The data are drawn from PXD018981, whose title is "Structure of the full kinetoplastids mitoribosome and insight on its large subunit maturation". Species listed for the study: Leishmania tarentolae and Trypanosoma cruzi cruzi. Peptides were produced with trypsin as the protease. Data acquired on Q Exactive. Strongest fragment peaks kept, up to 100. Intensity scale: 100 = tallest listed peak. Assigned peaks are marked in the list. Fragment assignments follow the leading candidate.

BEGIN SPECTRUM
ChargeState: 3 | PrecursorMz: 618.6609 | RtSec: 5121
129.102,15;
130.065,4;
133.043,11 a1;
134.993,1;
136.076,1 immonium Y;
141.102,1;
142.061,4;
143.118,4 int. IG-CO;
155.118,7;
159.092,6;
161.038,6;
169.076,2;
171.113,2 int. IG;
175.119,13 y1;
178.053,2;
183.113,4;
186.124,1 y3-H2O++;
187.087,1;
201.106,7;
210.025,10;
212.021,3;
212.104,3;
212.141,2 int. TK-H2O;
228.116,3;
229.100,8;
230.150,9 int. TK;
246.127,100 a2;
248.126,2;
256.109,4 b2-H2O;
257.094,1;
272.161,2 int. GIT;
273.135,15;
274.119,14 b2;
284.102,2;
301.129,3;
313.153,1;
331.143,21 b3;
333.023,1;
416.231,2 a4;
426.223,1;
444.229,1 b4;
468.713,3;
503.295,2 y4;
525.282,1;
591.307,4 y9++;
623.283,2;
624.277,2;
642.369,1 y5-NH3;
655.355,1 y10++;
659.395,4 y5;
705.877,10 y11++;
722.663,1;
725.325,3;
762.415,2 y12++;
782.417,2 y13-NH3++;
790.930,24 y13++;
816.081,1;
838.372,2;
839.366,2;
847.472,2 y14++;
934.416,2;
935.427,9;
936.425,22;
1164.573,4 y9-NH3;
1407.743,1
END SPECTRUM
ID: C(cam)IGITKPFYDRNTLR
Assignment confidence: 99%
Alternatives: none found
PTMs: carbamidomethylation on C1; Molecular formula: C82H132N24O23S; Calculated monoisotopic mass: 1852.9618 Da; Taxon: Leishmania tarentolae; Measured neutral mass: 1852.961 Da